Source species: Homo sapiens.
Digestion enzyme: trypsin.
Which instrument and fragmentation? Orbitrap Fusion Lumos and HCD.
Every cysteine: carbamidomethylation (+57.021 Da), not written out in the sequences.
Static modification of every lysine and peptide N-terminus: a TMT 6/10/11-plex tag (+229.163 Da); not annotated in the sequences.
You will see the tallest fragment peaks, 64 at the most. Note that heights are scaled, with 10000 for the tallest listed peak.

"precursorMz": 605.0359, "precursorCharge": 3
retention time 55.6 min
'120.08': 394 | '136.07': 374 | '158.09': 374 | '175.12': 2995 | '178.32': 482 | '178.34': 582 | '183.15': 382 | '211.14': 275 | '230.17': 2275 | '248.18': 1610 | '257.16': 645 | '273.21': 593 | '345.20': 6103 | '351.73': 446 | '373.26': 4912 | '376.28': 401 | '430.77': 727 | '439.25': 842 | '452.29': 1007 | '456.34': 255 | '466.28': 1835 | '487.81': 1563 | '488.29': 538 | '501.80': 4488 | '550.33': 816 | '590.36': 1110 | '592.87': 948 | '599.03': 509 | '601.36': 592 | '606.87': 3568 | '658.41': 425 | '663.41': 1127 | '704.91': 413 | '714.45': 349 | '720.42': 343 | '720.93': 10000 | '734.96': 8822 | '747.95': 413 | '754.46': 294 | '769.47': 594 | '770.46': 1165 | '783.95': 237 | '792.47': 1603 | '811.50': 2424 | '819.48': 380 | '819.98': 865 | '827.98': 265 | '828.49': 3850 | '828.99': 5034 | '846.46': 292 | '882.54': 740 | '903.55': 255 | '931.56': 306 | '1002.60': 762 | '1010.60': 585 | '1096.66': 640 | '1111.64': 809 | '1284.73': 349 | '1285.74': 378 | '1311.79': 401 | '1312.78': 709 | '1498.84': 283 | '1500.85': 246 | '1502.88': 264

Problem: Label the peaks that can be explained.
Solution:
y1 175.12
y3 373.26
y5 601.36
y6 714.45
y7 811.50
y8 882.54
y10 1010.60
y11 1111.64
y12(2+) 734.96
b1 345.20
b2(2+) 351.73
b4(2+) 430.77
b5 931.56
b5(2+) 466.28
b6 1002.60
b6(2+) 501.80
b7(2+) 550.33
b8(2+) 606.87
b9(2+) 663.41
b10(2+) 720.93
b11(2+) 770.46
y1-NH3 158.09
y2-NH3 257.16
precursor-H2O(3+) 599.03
internal-PI-CO 183.15
internal-PI 211.14
internal-PIID 439.25
tag ion 230.17

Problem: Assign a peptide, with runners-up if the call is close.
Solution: N(+0.98)KTGAAPIIDVVR
Est. probability: 99%

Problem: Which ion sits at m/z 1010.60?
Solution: Identity of m/z 1010.60: y10 - the last 10 residues (GAAPIIDVVR), charge 1+.

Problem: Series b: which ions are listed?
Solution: b1, b2, b4, b5, b6, b7, b8, b9, b10 and b11.